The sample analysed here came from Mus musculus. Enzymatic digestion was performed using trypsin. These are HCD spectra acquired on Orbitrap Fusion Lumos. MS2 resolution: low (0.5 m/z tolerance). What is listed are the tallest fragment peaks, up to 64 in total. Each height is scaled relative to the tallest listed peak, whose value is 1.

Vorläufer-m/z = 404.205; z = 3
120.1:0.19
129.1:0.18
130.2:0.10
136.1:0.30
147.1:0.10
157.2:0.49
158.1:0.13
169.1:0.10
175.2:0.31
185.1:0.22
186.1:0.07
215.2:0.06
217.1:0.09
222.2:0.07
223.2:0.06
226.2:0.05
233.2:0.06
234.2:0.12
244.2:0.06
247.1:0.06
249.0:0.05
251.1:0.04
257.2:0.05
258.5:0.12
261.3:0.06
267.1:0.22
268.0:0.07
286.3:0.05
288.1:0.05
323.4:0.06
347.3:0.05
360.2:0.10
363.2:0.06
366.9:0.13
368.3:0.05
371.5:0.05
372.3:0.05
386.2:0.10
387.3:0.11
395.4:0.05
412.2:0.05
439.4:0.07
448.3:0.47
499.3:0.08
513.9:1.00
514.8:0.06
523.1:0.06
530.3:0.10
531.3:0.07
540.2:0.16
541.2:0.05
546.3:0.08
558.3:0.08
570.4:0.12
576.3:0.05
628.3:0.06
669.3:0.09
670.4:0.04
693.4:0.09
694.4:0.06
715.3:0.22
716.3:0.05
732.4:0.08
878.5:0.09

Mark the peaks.
136.1: imm(Y); 157.2: a2; 175.2: y1; 185.1: b2; 288.1: a3; 323.4: y5(2+); 366.9: y6(2+); 448.3: y7(2+); 499.3: y4-17; 513.9: y8(2+); 570.4: y9(2+); 715.3: y6-17; 716.3: y6-17+i; 732.4: y6; 878.5: y7-17

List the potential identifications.
ALMYSEANRR, probability 0.99

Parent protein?
Dual E2 ubiquitin-conjugating enzyme/E3 ubiquitin-protein ligase BIRC6 (Birc6, O88738), residues 284 to 293.